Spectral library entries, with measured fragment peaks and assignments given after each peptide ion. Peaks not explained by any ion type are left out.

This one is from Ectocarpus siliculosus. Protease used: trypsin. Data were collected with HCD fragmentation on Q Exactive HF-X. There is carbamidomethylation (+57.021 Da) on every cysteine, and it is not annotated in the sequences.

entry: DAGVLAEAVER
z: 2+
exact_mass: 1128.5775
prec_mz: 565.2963
mz_values: [86.10, 102.06, 159.08, 175.12, 187.07, 244.09, 315.17, 343.16, 674.35, 787.43, 869.47]
intensity_values: [1.00, 0.16, 0.11, 0.19, 0.15, 0.33, 0.09, 0.08, 0.17, 0.25, 0.19]
label: ["imm L/I", "imm E", "a2+", "y1+", "b2+", "b3+", "a4+", "b4+", "y6+", "y7+", "y8-NH3+"]
ID confidence: almost certain, 99%